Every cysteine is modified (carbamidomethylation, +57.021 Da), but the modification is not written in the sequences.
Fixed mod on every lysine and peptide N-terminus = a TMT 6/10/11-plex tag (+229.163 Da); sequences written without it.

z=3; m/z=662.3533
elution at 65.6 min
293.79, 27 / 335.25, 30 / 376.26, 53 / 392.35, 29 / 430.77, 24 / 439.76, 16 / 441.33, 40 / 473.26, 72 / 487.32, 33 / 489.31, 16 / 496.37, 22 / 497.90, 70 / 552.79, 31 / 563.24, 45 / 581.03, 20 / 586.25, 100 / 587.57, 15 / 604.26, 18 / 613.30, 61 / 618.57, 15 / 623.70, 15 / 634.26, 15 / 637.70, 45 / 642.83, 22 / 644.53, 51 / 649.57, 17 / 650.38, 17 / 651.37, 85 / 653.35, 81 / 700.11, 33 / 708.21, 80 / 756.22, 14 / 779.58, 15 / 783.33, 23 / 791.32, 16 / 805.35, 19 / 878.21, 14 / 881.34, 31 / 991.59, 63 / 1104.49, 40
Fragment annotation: y1 +K = 376.26 | y2 +L = 489.31 | y3 +P = 586.25 | y3++ = 293.79 | y5 +NT(+79.97) = 881.34 | y5++ = 441.33 | y6++ +I = 497.90 | b2 +DQ = 473.26 | b5 +FGN = 791.32 | b6 +S = 878.21 | b6++ = 439.76 | b7 +I = 991.59 | b7++ = 496.37 | b8 +I = 1104.49 | b8++ = 552.79 | b12++ = 805.35 | y5-H3PO4 = 783.33 | y5-H3PO4++ = 392.35 | y10-H3PO4++ = 634.26 | b6-H2O++ = 430.77 | b7-H2O++ = 487.32 | b10-H3PO4++ = 651.37 | b11-H3PO4++ or b10++ = 700.11
Best candidate: DQFGNSIINT(+79.97)PLK
Assignment confidence: high
Alternatives: none
Formula: C80[13C]8H144N19[15N]2O28P
Monoisotopic mass: 1984.0436 Da
Precursor error: -2.8 ppm
Intensity explained: 61%
Bond coverage: 8 of 12
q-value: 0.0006
From protein: Sentrin-specific protease 6 (SENP6, Q9GZR1)
Organism: Homo sapiens
Precursor neutral mass: 1984.038 Da
Stretches of unproven order: D1-Q2, F3-N5, N9-T10

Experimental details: Sample origin: Homo sapiens. The sample: strain: HEK293T; material: cells; extract: phosphopeptide enrichment (Fe-NTA); fraction: 6. Protein digestion was performed with trypsin. MS2 spectra: CID, acquired on Orbitrap Fusion Lumos. Expect fragment mass errors of up to 0.5 m/z.